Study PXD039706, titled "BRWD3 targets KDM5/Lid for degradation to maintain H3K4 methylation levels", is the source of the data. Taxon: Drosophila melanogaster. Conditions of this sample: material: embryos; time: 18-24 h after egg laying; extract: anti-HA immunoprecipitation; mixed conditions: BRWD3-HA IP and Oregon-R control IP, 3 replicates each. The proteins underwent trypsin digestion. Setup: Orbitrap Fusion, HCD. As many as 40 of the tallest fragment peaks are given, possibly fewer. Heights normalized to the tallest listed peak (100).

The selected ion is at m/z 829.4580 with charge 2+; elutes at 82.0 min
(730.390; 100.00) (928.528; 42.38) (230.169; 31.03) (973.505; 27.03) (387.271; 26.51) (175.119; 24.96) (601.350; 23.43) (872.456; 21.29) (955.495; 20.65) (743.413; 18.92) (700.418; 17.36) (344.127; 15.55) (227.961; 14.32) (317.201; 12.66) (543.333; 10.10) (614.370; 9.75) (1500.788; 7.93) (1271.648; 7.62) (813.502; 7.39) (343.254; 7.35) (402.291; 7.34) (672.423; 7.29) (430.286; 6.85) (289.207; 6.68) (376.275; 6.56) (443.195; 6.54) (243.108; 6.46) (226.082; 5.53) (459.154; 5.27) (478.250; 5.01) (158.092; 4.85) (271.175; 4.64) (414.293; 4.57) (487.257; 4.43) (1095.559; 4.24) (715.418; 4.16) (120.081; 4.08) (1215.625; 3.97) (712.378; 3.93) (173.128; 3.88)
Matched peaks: y1 +R at 175.12 | y3 +VI at 387.27 | y6 +PMD at 730.39 | b1 +(tmt)-S at 317.20 | b2 +L at 430.29 | b4 +GN at 601.35 | b5 +V at 700.42 | b6 +I at 813.50 | b7 +D at 928.53 | b10 +PMD at 1271.65 | y1-NH3 at 158.09 | y2-NH3 at 271.18 | y6-H2O at 712.38 | a1 at 289.21 | a2 at 402.29 | a5 at 672.42 | DPM internal at 344.13 | PMDV internal at 443.20 | DPMD internal at 459.15 | tag ion at 230.17
Best match: (tmt)-SLGNVIDPMDVIR
Confidence: almost certain
Next best: n/a
Modifications: a TMT 6/10/11-plex tag on the N-terminus
Molecular formula: C69[13C]4H125N18[15N]O22S
Monoisotopic mass: 1656.9072 Da
Explained intensity: 66%
Bonds covered: 8 of 12
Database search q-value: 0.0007
Order not shown by the fragments: G3-N4, P8-D10, V11-I12